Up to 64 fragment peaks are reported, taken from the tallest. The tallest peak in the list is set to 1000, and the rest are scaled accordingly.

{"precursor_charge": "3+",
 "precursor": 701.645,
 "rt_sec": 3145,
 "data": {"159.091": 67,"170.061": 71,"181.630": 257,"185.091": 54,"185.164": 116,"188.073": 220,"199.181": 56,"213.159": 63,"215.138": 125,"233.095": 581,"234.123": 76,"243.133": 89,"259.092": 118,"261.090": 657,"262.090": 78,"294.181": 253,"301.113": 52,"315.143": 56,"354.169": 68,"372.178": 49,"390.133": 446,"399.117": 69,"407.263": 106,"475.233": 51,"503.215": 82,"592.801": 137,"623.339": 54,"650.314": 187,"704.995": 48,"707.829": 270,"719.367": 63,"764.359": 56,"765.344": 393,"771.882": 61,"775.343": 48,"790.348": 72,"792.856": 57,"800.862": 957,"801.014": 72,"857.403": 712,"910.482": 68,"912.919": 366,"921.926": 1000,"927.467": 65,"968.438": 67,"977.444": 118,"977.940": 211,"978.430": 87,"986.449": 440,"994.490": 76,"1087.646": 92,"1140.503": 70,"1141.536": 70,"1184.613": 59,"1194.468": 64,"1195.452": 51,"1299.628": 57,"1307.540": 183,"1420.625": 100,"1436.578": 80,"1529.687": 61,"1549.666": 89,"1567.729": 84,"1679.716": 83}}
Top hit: MEELADDDEERFSELFK (prob. 0.99)
PTMs: none | Chemical formula: C90H135N21O35S | Matched intensity: 71% | Bond coverage: 11 of 16 | From protein: Large ribosomal subunit protein uL18 (RPL5, P26321) | Location: 208-224 | Species: Saccharomyces cerevisiae | Termini: one end was not made by the enzyme
Labelled peaks: EL-CO internal = 215.138 | a_2 = 233.095 | EL internal = 243.133 | EE internal = 259.092 | b_2 = 261.090 | y_2 = 294.181 | EEL-H2O internal = 354.169 | EEL internal = 372.178 | b_3 = 390.133 | y_3 = 407.263 | b_4 = 503.215 | y_9^2 = 592.801 | y_5 = 623.339 | y_10^2 = 650.314 | y_11^2 = 707.829 | y_12^2 = 765.344 | y_13^2 = 800.862 | y_14^2 = 857.403 | y_15-H2O^2 = 912.919 | y_15^2 = 921.926 | y_16-H2O^2 = 977.444 | y_16-NH3^2 = 977.940 | y_16^2 = 986.449 | y_9 = 1184.613 | y_10 = 1299.628 | y_12 = 1529.687

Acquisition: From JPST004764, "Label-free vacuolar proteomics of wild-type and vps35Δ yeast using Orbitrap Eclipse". The sample material stems from Saccharomyces cerevisiae. Sample details: strain: BY4741; material: isolated vacuoles; genotype: vps35 deletion; time: stationary phase. Proteins were subjected to digestion with trypsin. The instrument was Orbitrap Eclipse, and the fragmentation method was HCD.